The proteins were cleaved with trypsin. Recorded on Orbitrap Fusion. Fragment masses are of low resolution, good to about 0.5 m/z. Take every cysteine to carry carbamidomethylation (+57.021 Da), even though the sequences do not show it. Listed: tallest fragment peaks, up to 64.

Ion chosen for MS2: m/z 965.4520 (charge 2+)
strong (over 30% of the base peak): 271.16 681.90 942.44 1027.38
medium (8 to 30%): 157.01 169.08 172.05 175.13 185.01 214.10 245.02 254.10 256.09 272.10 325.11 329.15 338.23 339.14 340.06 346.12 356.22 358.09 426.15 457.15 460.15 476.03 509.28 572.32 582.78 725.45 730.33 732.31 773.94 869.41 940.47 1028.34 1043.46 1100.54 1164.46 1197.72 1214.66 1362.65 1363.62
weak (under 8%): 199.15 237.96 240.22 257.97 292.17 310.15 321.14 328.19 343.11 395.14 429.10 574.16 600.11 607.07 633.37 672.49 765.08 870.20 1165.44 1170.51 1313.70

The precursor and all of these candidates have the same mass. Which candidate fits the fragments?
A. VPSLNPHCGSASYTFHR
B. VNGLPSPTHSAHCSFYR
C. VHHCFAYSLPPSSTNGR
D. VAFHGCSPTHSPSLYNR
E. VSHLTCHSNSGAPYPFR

Candidate B: VNGLPSPTHSAHCSFYR.

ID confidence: 0.99
Peaks accounted for: 175.13 y1 | 214.10 b2 | 254.10 b3-NH3 | 271.16 b3 | 321.14 y2-NH3 | 338.23 y2 | 356.22 a4 | 572.32 y4 | 582.78 y9 2+ | 633.37 y10 2+ | 681.90 y11 2+ | 725.45 y12 2+ | 732.31 y5 | 765.08 y13-H2O 2+ | 773.94 y13 2+ | 869.41 y6 | 940.47 y7 | 1027.38 y8 | 1028.34 y8 iso1 | 1043.46 b11-H2O | 1164.46 y9 | 1165.44 y9 iso1 | 1362.65 y11 | 1363.62 y11 iso1